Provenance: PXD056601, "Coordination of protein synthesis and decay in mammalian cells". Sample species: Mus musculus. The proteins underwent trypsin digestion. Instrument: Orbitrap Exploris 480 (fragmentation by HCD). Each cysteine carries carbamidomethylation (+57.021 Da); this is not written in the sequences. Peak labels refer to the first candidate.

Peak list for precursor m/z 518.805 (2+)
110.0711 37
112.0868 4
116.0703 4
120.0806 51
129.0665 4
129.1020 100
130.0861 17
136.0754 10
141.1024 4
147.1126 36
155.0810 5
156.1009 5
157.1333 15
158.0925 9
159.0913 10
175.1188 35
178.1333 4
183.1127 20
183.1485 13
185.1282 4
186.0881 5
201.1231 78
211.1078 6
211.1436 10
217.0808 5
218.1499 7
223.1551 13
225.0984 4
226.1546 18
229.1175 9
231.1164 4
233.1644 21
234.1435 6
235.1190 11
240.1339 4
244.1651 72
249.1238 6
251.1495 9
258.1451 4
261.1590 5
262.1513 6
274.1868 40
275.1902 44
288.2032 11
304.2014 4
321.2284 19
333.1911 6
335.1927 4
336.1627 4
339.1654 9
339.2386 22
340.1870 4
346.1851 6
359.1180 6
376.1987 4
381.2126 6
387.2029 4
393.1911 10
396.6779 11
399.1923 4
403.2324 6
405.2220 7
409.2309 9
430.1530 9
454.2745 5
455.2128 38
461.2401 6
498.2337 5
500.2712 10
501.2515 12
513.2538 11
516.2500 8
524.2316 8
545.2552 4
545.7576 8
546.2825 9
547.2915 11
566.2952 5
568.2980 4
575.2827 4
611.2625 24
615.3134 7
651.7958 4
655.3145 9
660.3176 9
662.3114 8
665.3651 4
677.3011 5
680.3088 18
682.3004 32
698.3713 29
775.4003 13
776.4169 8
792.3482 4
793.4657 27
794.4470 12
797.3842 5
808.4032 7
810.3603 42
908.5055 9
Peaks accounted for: y1 (147.1126), y2 (244.1651), y6 (698.3713), y8 (908.5055), b2 (226.1546), b3 (339.2386), b5^2 (275.1902), y1-H2O (129.1020), y1-NH3 (130.0861), b3-H2O (321.2284), b7-NH3 (776.4169), int PLE (340.1870), int PLED (455.2128)
Proposed peptides:
1. KPIPLEDPK - firm
Mods: none
Intensity explained: 31%
Bonds covered: 6 of 8
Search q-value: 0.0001
Source protein: Nucleolar complex protein 3 homolog (Noc3l, Q8VI84)
Observed mass: 1035.595 Da
Apparently also in the isolation window: EVQASMMSR, 2+, precursor 519.74. Ions: y1 (175.1188), b2 (229.1175), y2 (262.1513), y3 (393.1911), y4 (524.2316), y5 (611.2625), y6 (682.3004), y7 (810.3603)